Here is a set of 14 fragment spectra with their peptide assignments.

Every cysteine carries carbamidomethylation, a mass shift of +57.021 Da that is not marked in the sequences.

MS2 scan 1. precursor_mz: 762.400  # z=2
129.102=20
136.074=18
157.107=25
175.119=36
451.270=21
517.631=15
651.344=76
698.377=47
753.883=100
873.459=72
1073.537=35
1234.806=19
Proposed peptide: RQFNLVDAEYLR (0.90)
Mods: none; Organism: Caenorhabditis elegans; Neutral mass: 1522.785 Da
Fragment annotation: 136.074 -> imm Y; 157.107 -> y1-H2O; 175.119 -> y1; 451.270 -> y3; 651.344 -> y5; 753.883 -> parent-NH3++; 873.459 -> b7; 1073.537 -> b9

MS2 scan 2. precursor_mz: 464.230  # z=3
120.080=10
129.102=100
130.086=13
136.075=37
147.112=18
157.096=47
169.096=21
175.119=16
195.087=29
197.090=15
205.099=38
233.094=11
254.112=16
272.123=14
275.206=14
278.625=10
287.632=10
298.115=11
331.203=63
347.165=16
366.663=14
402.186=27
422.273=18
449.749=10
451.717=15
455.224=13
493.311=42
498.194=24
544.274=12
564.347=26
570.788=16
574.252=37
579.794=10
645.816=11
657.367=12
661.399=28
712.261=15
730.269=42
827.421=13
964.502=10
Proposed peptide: TMGHTSDPAAFKK (0.99)
Mods: none; Organism: Caenorhabditis elegans; Neutral mass: 1389.668 Da
Fragment annotation: 120.080 -> imm F; 129.102 -> y1-H2O; 130.086 -> y1-NH3; 147.112 -> y1; 169.096 -> PA internal; 195.087 -> GH internal; 205.099 -> a2; 233.094 -> b2; 275.206 -> y2; 331.203 -> y6++; 422.273 -> y3; 493.311 -> y4; 564.347 -> y5; 570.788 -> y11-H2O++; 579.794 -> y11++; 661.399 -> y6; 712.261 -> b7-H2O; 964.502 -> y9

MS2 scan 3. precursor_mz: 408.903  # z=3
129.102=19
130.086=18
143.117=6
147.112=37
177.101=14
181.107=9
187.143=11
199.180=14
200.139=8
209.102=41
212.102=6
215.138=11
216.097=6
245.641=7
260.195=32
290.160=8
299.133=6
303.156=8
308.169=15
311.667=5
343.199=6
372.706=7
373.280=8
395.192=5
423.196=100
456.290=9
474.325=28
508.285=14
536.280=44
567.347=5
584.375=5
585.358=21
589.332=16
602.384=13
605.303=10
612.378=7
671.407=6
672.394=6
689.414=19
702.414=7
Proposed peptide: HAVDLSQTILK (0.99)
Mods: none; Organism: Caenorhabditis elegans; Neutral mass: 1223.687 Da
Fragment annotation: 129.102 -> y1-H2O; 130.086 -> y1-NH3; 147.112 -> y1; 181.107 -> a2; 187.143 -> y3++; 209.102 -> b2; 212.102 -> b4++; 215.138 -> TI internal; 216.097 -> SQ internal; 260.195 -> y2; 290.160 -> b3-H2O; 303.156 -> b6-H2O++; 308.169 -> b3; 373.280 -> y3; 423.196 -> b4; 474.325 -> y4; 508.285 -> a5; 536.280 -> b5; 584.375 -> y5-H2O; 585.358 -> y5-NH3; 602.384 -> y5; 605.303 -> b6-H2O; 671.407 -> y6-H2O; 672.394 -> y6-NH3; 689.414 -> y6

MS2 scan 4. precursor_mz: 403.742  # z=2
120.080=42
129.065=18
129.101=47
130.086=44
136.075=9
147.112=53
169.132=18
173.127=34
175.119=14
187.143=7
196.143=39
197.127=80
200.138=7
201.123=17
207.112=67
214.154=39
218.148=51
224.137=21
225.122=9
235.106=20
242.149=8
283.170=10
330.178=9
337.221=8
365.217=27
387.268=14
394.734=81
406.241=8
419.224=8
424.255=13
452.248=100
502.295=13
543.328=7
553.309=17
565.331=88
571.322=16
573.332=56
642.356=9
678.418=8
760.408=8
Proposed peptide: QILSFAK (0.99)
Mods: none; Organism: Caenorhabditis elegans; Neutral mass: 805.469 Da
Fragment annotation: 120.080 -> imm F; 129.101 -> y1-H2O; 130.086 -> y1-NH3; 147.112 -> y1; 200.138 -> y2-H2O; 201.123 -> y2-NH3; 207.112 -> SF-CO internal; 214.154 -> a2; 218.148 -> y2; 224.137 -> b2-H2O; 225.122 -> b2-NH3; 235.106 -> SF internal; 242.149 -> b2; 283.170 -> y5++; 337.221 -> b3-H2O; 365.217 -> y3; 394.734 -> parent-H2O++; 419.224 -> LSFA internal; 424.255 -> b4-H2O; 452.248 -> y4; 565.331 -> y5; 571.322 -> b5-H2O; 642.356 -> b6-H2O; 678.418 -> y6

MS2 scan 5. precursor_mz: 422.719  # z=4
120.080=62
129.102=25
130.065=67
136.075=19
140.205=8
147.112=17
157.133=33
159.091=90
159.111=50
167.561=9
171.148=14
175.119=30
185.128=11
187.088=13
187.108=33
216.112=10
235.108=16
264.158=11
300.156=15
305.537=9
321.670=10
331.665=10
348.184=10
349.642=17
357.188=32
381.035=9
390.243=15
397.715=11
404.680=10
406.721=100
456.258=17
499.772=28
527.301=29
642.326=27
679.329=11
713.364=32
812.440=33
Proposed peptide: LADFGWSVVADHSKR (0.99)
Mods: none; Organism: Caenorhabditis elegans; Neutral mass: 1686.847 Da
Fragment annotation: 120.080 -> imm F; 157.133 -> a2; 159.091 -> imm W; 175.119 -> y1; 185.128 -> b2; 187.108 -> SV internal; 264.158 -> y4++; 300.156 -> b3; 321.670 -> y5++; 348.184 -> y6-H2O++; 357.188 -> y6++; 390.243 -> y3; 397.715 -> y7-H2O++; 406.721 -> y7++; 456.258 -> y8++; 499.772 -> y9++; 527.301 -> y4; 642.326 -> y5; 713.364 -> y6; 812.440 -> y7

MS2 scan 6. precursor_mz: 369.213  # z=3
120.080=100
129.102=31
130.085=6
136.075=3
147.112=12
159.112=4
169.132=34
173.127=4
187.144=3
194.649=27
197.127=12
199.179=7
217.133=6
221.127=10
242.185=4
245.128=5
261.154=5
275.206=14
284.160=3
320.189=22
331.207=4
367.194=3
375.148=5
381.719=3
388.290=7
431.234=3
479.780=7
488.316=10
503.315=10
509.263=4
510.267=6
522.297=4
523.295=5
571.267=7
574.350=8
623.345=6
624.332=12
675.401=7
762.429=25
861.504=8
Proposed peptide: FPVSTADIKK (0.99)
Mods: none; Organism: Caenorhabditis elegans; Neutral mass: 1104.617 Da
Fragment annotation: 120.080 -> imm F; 129.102 -> y1-H2O; 130.085 -> y1-NH3; 147.112 -> y1; 169.132 -> PV-CO internal; 194.649 -> y3++; 197.127 -> PV internal; 217.133 -> a2; 242.185 -> IK internal; 245.128 -> b2; 275.206 -> y2; 284.160 -> PVS internal; 320.189 -> y9+++; 375.148 -> STAD internal; 381.719 -> y7++; 388.290 -> y3; 479.780 -> y9++; 503.315 -> y4; 571.267 -> PVSTAD internal; 574.350 -> y5; 675.401 -> y6; 762.429 -> y7; 861.504 -> y8

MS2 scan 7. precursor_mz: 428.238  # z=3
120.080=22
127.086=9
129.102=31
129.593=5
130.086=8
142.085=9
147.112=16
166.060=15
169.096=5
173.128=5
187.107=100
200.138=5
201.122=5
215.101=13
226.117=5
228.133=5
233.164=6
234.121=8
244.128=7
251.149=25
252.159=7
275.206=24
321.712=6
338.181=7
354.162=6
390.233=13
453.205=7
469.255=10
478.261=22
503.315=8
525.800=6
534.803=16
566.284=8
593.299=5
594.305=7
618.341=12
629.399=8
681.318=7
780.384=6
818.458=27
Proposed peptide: DVIHSLDIDKK (0.99)
Mods: none; Organism: Caenorhabditis elegans; Neutral mass: 1281.692 Da
Fragment annotation: 129.102 -> y1-H2O; 129.593 -> y2-NH3++; 130.086 -> y1-NH3; 147.112 -> y1; 173.128 -> SL-CO internal; 187.107 -> a2; 201.122 -> SL internal; 215.101 -> b2; 244.128 -> DK internal; 251.149 -> IH internal; 252.159 -> y4++; 275.206 -> y2; 338.181 -> IHS internal; 390.233 -> y3; 453.205 -> HSLD internal; 469.255 -> y8-H2O++; 478.261 -> y8++; 503.315 -> y4; 525.800 -> y9-H2O++; 534.803 -> y9++; 618.341 -> y5; 780.384 -> b7; 818.458 -> y7

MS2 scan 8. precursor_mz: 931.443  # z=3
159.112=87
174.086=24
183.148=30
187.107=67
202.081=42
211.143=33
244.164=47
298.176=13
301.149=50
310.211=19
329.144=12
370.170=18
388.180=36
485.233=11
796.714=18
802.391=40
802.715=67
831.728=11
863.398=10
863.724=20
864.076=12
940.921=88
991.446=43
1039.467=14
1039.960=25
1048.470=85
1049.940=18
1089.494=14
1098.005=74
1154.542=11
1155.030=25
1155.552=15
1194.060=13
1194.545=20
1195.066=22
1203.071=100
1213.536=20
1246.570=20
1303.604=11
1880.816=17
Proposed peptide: SVNSPIVNTPSSTASHCTNSFATSTPK (0.90)
Mods: only the fixed ones; Organism: Caenorhabditis elegans; Neutral mass: 2791.307 Da
Fragment annotation: 159.112 -> a2; 174.086 -> NS-CO internal; 183.148 -> PI-CO internal; 187.107 -> b2; 202.081 -> NS internal; 211.143 -> PI internal; 244.164 -> y2; 298.176 -> SPI internal; 301.149 -> b3; 310.211 -> PIV internal; 370.170 -> b4-H2O; 388.180 -> b4; 485.233 -> b5; 940.921 -> y18++; 991.446 -> y19++; 1039.467 -> y20-H2O++; 1039.960 -> y20-NH3++; 1048.470 -> y20++; 1089.494 -> y21-NH3++; 1098.005 -> y21++; 1154.542 -> y22++; 1194.060 -> y23-H2O++; 1194.545 -> y23-NH3++; 1203.071 -> y23++; 1213.536 -> y11; 1303.604 -> y25++

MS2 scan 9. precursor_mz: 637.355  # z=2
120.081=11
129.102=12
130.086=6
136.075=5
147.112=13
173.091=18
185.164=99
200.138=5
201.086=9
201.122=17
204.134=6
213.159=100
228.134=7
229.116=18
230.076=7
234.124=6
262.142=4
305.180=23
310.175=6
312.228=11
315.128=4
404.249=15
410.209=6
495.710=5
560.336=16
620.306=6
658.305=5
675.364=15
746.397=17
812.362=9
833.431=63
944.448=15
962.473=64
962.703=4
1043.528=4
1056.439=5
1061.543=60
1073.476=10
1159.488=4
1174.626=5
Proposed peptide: VLVESADGVVTGK (0.99)
Mods: none; Organism: Caenorhabditis elegans; Neutral mass: 1272.695 Da
Fragment annotation: 129.102 -> y1-H2O; 130.086 -> y1-NH3; 147.112 -> y1; 185.164 -> a2; 201.122 -> VT internal; 204.134 -> y2; 213.159 -> b2; 229.116 -> VE internal; 305.180 -> y3; 312.228 -> b3; 404.249 -> y4; 560.336 -> y6; 675.364 -> y7; 746.397 -> y8; 833.431 -> y9; 962.473 -> y10; 1043.528 -> y11-H2O; 1061.543 -> y11; 1174.626 -> y12

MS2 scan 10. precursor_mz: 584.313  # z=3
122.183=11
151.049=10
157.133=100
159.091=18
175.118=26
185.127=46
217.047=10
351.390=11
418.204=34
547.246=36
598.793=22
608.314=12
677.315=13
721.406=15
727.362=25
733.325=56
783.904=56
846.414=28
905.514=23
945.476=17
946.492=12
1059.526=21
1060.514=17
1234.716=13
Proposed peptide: ALLGSLHNVLWEGADR (0.99)
Mods: none; Organism: Caenorhabditis elegans; Neutral mass: 1749.917 Da
Fragment annotation: 157.133 -> a2; 159.091 -> imm W; 175.118 -> y1; 185.127 -> b2; 418.204 -> y4; 547.246 -> y5; 598.793 -> y10++; 727.362 -> y13++; 733.325 -> y6; 783.904 -> y14++; 846.414 -> y7; 905.514 -> b9; 945.476 -> y8; 1059.526 -> y9

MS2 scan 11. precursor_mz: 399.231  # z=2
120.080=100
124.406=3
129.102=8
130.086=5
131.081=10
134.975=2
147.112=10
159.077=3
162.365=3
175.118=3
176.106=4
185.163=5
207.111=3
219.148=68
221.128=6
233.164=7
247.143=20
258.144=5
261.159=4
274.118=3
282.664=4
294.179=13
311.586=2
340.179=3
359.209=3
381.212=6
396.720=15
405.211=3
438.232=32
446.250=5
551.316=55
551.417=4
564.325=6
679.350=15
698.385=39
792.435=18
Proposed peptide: VFIGSFK (0.99)
Mods: none; Organism: Caenorhabditis elegans; Neutral mass: 796.447 Da
Fragment annotation: 120.080 -> imm F; 129.102 -> y1-H2O; 130.086 -> y1-NH3; 147.112 -> y1; 219.148 -> a2; 233.164 -> FI-CO internal; 247.143 -> b2; 258.144 -> IGS internal; 261.159 -> FI internal; 294.179 -> y2; 381.212 -> y3; 405.211 -> FIGS internal; 438.232 -> y4; 551.316 -> y5; 698.385 -> y6

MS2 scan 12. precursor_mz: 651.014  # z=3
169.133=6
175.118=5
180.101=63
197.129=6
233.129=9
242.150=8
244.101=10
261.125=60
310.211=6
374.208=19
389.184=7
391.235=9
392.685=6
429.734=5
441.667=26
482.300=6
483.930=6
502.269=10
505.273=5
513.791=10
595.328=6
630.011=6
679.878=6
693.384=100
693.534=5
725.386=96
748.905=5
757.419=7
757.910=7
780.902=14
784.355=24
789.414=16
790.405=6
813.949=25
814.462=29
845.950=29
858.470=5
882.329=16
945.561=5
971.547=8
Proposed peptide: LM(ox)LQPYYPGM(ox)IRPIAR (0.90)
Mods: oxidation on M2 and oxidation on M10; Organism: Caenorhabditis elegans; Neutral mass: 1950.020 Da
Fragment annotation: 175.118 -> y1; 197.129 -> b2-CH4SO; 233.129 -> a2; 261.125 -> b2; 310.211 -> b3-CH4SO; 374.208 -> b3; 389.184 -> M(ox)LQ internal; 502.269 -> b4; 505.273 -> y9-NH3++; 513.791 -> y9++; 595.328 -> y10++; 693.384 -> y12-CH4SO++; 725.386 -> y12++; 780.902 -> y13-NH3++; 789.414 -> y13++; 845.950 -> y14++

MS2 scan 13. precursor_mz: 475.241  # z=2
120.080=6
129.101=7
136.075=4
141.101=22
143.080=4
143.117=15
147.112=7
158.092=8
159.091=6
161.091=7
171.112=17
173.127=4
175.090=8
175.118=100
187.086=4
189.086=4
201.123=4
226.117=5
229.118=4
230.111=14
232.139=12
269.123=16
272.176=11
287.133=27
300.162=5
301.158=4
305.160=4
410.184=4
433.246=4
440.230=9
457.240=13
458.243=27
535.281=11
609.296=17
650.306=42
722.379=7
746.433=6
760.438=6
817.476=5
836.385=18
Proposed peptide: IWDTTTGR (0.99)
Mods: none; Organism: Caenorhabditis elegans; Neutral mass: 948.467 Da
Fragment annotation: 158.092 -> y1-NH3; 159.091 -> imm W; 175.118 -> y1; 232.139 -> y2; 272.176 -> a2; 410.184 -> y7-NH3++; 535.281 -> y5; 650.306 -> y6; 836.385 -> y7

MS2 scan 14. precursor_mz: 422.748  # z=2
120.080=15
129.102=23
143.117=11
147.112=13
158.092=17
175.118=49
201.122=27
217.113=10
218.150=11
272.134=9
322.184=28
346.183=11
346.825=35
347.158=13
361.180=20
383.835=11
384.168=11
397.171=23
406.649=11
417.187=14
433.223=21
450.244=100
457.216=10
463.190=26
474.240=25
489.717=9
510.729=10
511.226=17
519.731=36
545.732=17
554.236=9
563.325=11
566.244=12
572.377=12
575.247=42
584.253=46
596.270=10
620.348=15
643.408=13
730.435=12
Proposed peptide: NSALQLAK (0.90)
Mods: none; Organism: Caenorhabditis elegans; Neutral mass: 843.481 Da
Fragment annotation: 129.102 -> y1-H2O; 147.112 -> y1; 201.122 -> y2-NH3; 218.150 -> y2; 572.377 -> y5; 643.408 -> y6; 730.435 -> y7

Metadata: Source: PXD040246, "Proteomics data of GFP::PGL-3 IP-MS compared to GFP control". Sample species: Caenorhabditis elegans. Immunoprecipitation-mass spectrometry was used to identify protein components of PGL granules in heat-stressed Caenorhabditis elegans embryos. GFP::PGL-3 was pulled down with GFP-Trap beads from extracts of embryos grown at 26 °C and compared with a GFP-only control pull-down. Conditions of this sample: material: embryos; treatment: heat stress (26 °C); extract: GFP-Trap immunoprecipitation. The digest was prepared with trypsin. The peptide ions were fragmented by HCD; the mass spectrometer was Orbitrap Exploris 480.